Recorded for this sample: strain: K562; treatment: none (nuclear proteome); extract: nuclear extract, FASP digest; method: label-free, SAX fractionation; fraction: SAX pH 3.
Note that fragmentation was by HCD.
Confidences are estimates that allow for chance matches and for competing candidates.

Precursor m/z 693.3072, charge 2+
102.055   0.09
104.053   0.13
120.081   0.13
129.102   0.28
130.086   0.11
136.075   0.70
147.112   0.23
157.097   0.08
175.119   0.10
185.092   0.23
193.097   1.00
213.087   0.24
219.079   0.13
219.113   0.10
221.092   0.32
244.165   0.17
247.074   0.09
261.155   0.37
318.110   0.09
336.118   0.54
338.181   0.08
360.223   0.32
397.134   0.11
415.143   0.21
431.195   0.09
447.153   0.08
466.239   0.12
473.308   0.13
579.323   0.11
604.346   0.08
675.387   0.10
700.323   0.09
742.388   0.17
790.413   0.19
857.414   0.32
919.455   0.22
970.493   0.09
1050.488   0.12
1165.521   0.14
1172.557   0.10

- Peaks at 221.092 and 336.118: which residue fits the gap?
  The separation is 115.026, consistent with aspartate (D) at residue mass 115.027.

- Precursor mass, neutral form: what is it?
  1384.600 Da = 2 × (m/z − 1.00728).

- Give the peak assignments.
  147.112 is y1, 261.155 is y2, 360.223 is y3, 473.308 is y4, 604.346 is y5, 675.387 is y6, 790.413 is y7, 919.455 is y8, 1050.488 is y9, 1165.521 is y10, 221.092 is b2, 336.118 is b3, 129.102 is y1-H2O, 130.086 is y1-NH3, 318.110 is b3-H2O, 193.097 is a2, 219.079 is internal-DM-CO, 247.074 is internal-DM, 431.195 is internal-DAMI, 447.153 is internal-MEDA, 102.055 is imm. E, 104.053 is imm. M, 136.075 is imm. Y

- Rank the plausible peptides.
  GYDMEDAMIVNK
How sure: very high

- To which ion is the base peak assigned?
  m/z 193.097: a2, the first 2 residues (GY), charge 1+, minus CO.